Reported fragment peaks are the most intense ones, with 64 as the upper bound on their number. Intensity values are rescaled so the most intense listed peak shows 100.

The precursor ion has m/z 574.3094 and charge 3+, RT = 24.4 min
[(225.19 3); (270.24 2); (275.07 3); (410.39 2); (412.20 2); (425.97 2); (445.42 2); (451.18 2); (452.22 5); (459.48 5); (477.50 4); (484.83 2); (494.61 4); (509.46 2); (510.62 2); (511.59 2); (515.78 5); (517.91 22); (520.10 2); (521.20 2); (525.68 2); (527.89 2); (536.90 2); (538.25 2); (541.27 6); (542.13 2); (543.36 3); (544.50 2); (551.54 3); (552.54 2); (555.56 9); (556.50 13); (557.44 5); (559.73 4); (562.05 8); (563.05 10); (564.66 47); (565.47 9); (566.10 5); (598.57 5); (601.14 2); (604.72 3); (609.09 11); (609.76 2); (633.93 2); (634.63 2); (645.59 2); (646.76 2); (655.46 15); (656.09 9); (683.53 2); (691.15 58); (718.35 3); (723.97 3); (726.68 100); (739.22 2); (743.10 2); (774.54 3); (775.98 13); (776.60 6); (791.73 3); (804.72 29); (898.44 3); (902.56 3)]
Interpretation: LGVAANNQNRPPVDGAK (99%)
Mods: none; Monoisotopic mass: 1719.9016 Da; Mass error: +2.8 ppm; Share of listed intensity explained: 52%; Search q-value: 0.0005; Source protein: EF-hand calcium-binding domain-containing protein 6 (CGI_10017631, K1R9E2); Residues: 486-502; Measured neutral mass: 1719.906 Da
Fragment ions:
- b(3), 270.24
- y(9)^2, 477.50
- y(15)^3, 517.91
- y(10)^2, 541.27
- y(12)^2, 655.46
- y(7), 683.53
- y(13)^2, 691.15
- b(14)^2, 723.97
- y(14)^2, 726.68
- y(15)^2, 775.98
- y(16)^2, 804.72

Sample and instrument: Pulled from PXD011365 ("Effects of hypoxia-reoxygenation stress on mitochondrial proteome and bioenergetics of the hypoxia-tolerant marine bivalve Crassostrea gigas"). The sample was obtained from Magallana gigas. Recorded for this sample: material: gill mitochondria. The sample was digested using trypsin. Tandem mass spectra were obtained by CID. Fragment m/z values are accurate only to about 0.5.